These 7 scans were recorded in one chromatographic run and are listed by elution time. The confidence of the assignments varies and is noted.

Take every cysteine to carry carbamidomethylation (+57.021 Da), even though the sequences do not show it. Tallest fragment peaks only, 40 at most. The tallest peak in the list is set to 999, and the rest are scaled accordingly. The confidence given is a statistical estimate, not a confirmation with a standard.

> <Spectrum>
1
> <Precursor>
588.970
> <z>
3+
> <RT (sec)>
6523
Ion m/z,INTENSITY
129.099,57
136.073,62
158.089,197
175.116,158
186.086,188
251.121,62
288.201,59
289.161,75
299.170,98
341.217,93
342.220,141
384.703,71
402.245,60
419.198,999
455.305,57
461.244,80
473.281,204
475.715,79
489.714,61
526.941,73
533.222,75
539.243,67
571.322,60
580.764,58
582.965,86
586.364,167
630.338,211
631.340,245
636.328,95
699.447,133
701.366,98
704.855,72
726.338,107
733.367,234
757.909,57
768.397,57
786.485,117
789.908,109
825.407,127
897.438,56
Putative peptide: unknown

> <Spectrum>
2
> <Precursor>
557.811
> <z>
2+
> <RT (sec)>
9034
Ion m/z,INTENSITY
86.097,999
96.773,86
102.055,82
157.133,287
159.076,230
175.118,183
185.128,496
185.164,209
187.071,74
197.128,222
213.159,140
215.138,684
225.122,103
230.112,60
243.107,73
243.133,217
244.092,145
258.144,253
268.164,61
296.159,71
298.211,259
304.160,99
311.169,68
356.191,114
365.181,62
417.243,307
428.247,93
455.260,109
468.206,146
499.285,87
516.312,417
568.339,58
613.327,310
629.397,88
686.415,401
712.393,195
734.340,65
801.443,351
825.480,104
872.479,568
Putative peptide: ELADGLVLER, 90%
Peaks accounted for: imm(L/I) (86.097) | a1 (102.055) | LA-CO internal (157.133) | AD-CO internal (159.076) | y1 (175.118) | LA internal (185.128) | LV-CO internal (185.164) | AD internal (187.071) | LV internal (213.159) | a2 (215.138) | b2-H2O (225.122) | b2 (243.133) | ADG internal (244.092) | b3-H2O (296.159) | y2 (304.160) | y3 (417.243) | b5-H2O (468.206) | y4-NH3 (499.285) | y4 (516.312) | y5 (629.397) | y6 (686.415) | y7 (801.443) | y8 (872.479)

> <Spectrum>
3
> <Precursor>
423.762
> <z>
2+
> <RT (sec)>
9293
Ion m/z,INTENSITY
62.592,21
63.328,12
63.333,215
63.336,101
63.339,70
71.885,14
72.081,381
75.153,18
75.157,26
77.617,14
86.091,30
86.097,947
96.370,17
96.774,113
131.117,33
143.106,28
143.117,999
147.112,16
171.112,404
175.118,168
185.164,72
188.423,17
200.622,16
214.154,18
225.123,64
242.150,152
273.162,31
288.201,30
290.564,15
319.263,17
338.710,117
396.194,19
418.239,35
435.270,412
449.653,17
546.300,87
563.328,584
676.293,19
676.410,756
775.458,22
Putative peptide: AVIQFLR, 85% or another sequence or form, 15%
Peaks accounted for: imm(V) (72.081) | imm(L/I) (86.097) | a2 (143.117) | b2 (171.112) | y1 (175.118) | IQ-CO internal (214.154) | IQ internal (242.150) | y2 (288.201) | y5++ (338.710) | y3-NH3 (418.239) | y3 (435.270) | y4-NH3 (546.300) | y4 (563.328) | y5 (676.410)

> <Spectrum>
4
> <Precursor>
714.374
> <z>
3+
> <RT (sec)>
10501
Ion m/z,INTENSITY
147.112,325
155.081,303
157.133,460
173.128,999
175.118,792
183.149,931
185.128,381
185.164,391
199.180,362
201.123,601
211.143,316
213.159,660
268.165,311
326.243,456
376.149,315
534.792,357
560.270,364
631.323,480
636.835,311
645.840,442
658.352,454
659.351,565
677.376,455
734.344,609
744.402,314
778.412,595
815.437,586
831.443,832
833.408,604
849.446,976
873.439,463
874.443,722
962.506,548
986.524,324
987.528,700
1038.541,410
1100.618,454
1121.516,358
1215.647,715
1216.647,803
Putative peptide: unidentified

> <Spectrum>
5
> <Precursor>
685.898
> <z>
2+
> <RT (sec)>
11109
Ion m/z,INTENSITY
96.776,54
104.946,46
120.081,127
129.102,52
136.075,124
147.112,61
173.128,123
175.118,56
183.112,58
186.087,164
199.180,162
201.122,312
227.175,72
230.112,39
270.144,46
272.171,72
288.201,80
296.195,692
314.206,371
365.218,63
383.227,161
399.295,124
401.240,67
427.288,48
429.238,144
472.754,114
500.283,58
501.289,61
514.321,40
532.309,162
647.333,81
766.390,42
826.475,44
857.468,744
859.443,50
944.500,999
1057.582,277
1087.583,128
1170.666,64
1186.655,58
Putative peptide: no reliable match

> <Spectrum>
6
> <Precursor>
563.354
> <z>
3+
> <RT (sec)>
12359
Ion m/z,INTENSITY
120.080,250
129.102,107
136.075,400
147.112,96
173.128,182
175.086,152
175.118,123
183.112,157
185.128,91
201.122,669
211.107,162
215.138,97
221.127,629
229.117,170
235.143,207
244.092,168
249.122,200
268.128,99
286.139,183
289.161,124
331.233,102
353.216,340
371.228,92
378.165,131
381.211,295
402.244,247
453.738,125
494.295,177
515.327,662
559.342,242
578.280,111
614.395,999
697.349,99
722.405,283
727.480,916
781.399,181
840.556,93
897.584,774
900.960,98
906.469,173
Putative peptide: unidentified

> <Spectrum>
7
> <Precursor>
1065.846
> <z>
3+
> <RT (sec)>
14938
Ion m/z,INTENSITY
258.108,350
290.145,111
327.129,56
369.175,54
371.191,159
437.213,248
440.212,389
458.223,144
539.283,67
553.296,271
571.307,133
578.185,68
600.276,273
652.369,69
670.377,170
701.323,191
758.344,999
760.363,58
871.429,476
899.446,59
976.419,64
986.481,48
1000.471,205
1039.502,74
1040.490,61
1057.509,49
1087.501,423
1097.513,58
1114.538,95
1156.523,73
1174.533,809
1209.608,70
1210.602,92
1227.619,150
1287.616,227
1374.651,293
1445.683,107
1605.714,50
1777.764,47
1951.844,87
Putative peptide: none found

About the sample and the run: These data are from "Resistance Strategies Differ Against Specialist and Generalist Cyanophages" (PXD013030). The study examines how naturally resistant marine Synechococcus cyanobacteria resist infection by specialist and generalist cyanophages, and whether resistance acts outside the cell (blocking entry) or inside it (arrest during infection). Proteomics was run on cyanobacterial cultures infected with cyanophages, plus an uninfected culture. Experimental condition: organism: Synechococcus; treatment: cyanophage infection. Enzyme: trypsin. Run on Q Exactive, fragmented with HCD.